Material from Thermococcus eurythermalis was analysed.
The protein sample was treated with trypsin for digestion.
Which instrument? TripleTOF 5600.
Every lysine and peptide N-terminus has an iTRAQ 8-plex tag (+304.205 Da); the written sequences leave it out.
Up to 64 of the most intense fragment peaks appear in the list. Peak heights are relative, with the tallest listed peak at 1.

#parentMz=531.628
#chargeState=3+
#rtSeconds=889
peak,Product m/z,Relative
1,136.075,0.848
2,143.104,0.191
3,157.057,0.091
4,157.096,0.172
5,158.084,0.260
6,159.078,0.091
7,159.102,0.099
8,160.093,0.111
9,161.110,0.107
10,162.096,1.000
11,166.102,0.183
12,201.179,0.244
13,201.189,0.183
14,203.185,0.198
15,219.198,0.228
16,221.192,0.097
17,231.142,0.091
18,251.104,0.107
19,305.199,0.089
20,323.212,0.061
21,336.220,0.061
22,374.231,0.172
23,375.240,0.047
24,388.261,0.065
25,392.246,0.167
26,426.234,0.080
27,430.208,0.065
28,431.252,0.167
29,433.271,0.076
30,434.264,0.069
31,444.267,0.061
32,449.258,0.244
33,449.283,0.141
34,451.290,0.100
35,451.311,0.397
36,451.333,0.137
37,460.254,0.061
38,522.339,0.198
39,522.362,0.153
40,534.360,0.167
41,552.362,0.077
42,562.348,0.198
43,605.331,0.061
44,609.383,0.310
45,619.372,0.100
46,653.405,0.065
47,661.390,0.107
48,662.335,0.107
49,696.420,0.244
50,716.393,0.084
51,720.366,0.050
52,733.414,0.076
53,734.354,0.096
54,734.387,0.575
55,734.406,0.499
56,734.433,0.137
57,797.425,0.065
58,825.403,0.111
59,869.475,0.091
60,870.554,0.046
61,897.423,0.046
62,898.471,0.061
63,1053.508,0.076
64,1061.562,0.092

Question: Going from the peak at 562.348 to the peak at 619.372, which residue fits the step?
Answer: The gap comes to 57.024. The residue that fits is glycine (G), residue mass 57.021.

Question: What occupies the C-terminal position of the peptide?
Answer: K (lysine).

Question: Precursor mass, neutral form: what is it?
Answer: That works out to 1591.862 Da: (m/z − 1.00728) × 3.

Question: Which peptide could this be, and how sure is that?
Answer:
  SGIGDYSSAK (confidence 99%)

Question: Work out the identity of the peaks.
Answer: 136.075 -> immonium Y | 305.199 -> y3++ | 392.246 -> b1 | 431.252 -> b2-H2O | 449.258 -> b2 | 451.311 -> y1 | 522.362 -> y2 | 534.360 -> a3 | 562.348 -> b3 | 609.383 -> y3 | 619.372 -> b4 | 696.420 -> y4 | 716.393 -> b5-H2O | 734.406 -> b5 | 1053.508 -> b8-H2O

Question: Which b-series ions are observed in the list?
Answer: b1, b2, b3, b4 and b5.